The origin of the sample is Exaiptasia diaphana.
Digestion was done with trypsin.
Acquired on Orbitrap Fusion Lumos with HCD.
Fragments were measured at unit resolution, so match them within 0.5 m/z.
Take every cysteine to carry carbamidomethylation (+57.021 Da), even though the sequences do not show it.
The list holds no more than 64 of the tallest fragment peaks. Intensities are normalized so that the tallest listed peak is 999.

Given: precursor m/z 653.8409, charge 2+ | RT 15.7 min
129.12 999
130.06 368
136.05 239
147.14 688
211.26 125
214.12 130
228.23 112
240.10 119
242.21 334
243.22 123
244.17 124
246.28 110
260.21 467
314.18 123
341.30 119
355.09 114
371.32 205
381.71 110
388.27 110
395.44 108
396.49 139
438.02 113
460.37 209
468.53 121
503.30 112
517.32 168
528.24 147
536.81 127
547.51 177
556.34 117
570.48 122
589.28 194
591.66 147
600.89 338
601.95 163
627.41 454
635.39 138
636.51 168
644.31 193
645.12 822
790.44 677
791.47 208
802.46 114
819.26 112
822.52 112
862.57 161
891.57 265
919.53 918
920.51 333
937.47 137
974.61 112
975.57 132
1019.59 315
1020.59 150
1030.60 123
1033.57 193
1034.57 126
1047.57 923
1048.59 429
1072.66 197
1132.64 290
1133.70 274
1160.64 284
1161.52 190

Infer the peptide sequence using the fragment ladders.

For precursor m/z 653.8409 and charge 2+: neutral mass 1305.667 Da.

y series, C-terminal residue first, counted from water plus a proton (19.018):
y1 147.14: +128.12 = K/Q
y2 260.21: +113.07 = L/I
y3 388.27: +128.06 = K/Q
y4 517.32: +129.05 = E
y? 822.52: +305.20 = a gap, not read here
From: last y ion; to: whole peptide (MH+); difference: 484.15 = a gap, not read here

b ladder, read from the N-terminal end, beginning with a proton (1.007):
b2 228.23: +227.22 = a gap that could be A + R, or K/Q + V, or L/I + N
b? 556.34: +328.11 = a gap, not read here
b? 627.41: +71.07 = A
b? 790.44: +163.03 = Y
b? 919.53: +129.09 = E
b? 1047.57: +128.04 = K/Q
b? 1160.64: +113.07 = L/I
The gap from the last b ion to the whole peptide (MH+, less water) is 128.02, which corresponds to K/Q

Given the precursor mass, the b ion at 228.23 and the y ion at 822.52 break bonds that are 256.93 apart: a gap that could be A + W, or C(+57.02) + P, or E + K/Q, or R + T
Given the precursor mass, the b ion at 556.34 and the y ion at 822.52 break bonds that are 71.18 apart: A

Reading, N- to C-terminus: <gap 227.22><gap 256.93>AAYE(K/Q)L(K/Q) (unresolved stretches are given as masses). Read L as L or I.

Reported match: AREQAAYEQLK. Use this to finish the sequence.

AR accounts for the 227.22 gap (calc. 227.138).
EQ accounts for the 256.93 gap (calc. 257.101).
The whole peptide comes to 1305.668 Da, against 1305.667 measured.

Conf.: 99%
Fragment ions:
129.12: y1-H2O
136.05: imm. Y
147.14: y1
211.26: b2-NH3
228.23: b2
242.21: y2-H2O
260.21: y2
371.32: y3-NH3
388.27: y3
517.32: y4
556.34: b5
627.41: b6
645.12: parent-H2O++
790.44: b7
791.47: b7 M+1
822.52: y7
919.53: b8
920.51: b8 M+1
1030.60: b9-NH3
1047.57: b9
1048.59: b9 M+1
1132.64: a10
1160.64: b10
1161.52: b10 M+1